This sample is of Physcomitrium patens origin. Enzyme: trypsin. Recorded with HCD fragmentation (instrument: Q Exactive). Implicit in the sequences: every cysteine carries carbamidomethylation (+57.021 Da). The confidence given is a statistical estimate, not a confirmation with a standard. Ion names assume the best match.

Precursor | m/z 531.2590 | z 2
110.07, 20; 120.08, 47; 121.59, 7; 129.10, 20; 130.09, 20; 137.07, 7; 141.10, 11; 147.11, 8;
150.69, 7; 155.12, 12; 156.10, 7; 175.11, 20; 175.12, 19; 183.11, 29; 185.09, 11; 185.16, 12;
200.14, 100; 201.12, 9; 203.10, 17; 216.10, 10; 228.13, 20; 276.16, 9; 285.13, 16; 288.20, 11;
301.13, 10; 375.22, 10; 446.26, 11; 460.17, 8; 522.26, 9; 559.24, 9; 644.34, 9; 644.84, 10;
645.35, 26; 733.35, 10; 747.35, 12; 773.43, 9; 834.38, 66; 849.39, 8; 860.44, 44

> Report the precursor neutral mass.
1060.503 Da, from (m/z − 1.00728) × 2.

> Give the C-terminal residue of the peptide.
Lysine, i.e. K.

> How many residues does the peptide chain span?
10 residues.

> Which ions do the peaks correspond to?
y1 +K (147.11); y2 +E (276.16); y3 +V (375.22); y4 +A (446.26); y7 +DAD (747.35); y8 +S (834.38); b2 +NL (228.13); y1-18 (129.10); y1-17 (130.09); a2 (200.14); prec-18^2 (522.26)

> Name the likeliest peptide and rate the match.
NLSDADAVEK 99%

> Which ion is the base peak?
At m/z 200.14 the ion is a2, which denotes the first 2 residues (NL), charge 1+, minus CO.

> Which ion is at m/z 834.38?
What appears at m/z 834.38 is y8, namely the last 8 residues (SDADAVEK), charge 1+.